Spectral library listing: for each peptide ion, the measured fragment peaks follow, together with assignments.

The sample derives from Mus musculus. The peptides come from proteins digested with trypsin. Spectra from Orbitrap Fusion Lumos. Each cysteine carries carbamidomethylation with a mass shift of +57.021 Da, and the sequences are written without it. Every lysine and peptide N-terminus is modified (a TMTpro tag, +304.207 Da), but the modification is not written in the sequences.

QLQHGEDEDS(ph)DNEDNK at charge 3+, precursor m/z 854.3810
(348.256,100.0)
(466.283,69.1)
(605.357,48.1)
(646.346,46.5)
(305.214,42.8) = whole tag
(674.414,36.1) = b3
(451.319,31.0) = y1
(902.508,28.0)
(430.261,27.3)
(518.325,26.5)
(433.272,21.3) = b1
(230.170,20.7)
(565.362,17.2) = y2
(248.193,16.9)
(556.786,16.5) = b7^2
(546.356,15.6) = b2
(366.266,14.2)
(790.444,12.6)
(388.287,12.5)
(590.275,12.3)
(1056.553,12.2)
(110.071,11.9) = Imm-H
(901.505,11.6)
(152.056,11.6)
(587.347,10.6)
(490.329,10.6)
(434.751,10.5) = b5^2
(136.061,10.4)
(113.071,10.2)
(789.440,10.0)
(245.076,9.4)
(708.301,8.7)
(678.820,8.5) = b9^2
(680.389,8.3) = y3
(811.473,8.2) = b4
(419.257,8.1)
(425.130,7.6)
(772.357,6.8)
(770.843,6.6) = b11-H3PO4^2
(563.382,6.5)
Assignment confidence: 99%

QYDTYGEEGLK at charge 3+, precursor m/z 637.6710
(451.319,100.0) = y1
(812.410,38.5) = b4
(136.075,35.5) = Imm-Y
(621.424,32.0) = y3
(711.362,30.2) = b3
(433.272,19.4) = b1
(305.214,18.4) = whole tag
(230.170,17.7)
(794.400,17.0) = b4-H2O
(1032.494,15.0) = b6
(508.341,14.8)
(564.403,13.1) = y2
(187.071,12.5) = int(GE)
(975.473,12.1) = b5
(596.335,11.7) = b2
(929.468,11.2)
(175.118,10.7)
(750.467,9.6) = y4
(388.287,9.1)
(120.080,8.1)
(547.367,7.9)
(152.056,7.3)
(468.277,7.2)
(323.224,6.5)
(110.071,6.4)
(264.134,5.5)
(588.374,5.5)
(1161.536,5.2) = b7
(136.061,5.1)
(938.489,4.6)
(538.352,4.5)
(947.477,4.5) = a5
(290.146,4.4)
(139.086,4.3)
(224.102,4.3)
(1347.597,4.3) = b9
(834.380,4.0)
(241.081,4.0)
(159.076,3.9) = int(GE-CO)
(232.176,3.9)
Assignment confidence: 99%